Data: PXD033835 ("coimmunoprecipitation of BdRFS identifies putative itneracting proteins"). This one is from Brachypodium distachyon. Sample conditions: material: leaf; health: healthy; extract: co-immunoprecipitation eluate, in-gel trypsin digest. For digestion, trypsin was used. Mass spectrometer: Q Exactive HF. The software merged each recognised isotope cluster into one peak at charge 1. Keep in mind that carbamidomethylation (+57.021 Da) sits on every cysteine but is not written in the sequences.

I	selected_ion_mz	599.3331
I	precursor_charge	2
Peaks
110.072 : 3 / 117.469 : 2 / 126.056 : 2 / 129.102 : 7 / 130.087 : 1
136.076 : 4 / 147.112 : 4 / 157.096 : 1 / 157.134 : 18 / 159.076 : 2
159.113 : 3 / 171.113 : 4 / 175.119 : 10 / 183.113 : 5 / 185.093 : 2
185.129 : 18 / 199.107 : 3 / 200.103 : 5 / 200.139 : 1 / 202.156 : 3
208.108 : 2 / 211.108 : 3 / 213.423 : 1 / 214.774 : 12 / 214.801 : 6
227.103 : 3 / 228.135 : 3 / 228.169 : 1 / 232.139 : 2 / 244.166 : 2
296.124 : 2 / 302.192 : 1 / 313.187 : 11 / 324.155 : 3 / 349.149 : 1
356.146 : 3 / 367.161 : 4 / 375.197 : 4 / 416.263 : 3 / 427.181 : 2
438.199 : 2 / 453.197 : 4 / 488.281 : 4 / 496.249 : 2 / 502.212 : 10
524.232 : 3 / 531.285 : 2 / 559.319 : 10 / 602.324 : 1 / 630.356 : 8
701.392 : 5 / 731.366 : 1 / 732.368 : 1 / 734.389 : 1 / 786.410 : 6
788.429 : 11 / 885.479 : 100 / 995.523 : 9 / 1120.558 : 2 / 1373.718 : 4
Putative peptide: LAQPSAAALAER
Match probability: 99%
Error: +0.3 ppm | Explained intensity: 62% | Bond coverage: 9 of 11 | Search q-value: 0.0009 | Protein's organism: Brachypodium distachyon | Neutral mass: 1196.652 Da
Peak identities: 175.119 = y1, 375.197 = y3, 488.281 = y4, 559.319 = y5, 630.356 = y6, 701.392 = y7, 788.429 = y8, 885.479 = y9, 185.129 = b2, 313.187 = b3, 995.523 = y10-18, 157.134 = a2, 157.096 = int(PS-28), 159.076 = int(SA), 185.093 = int(PS), 200.103 = int(AQ)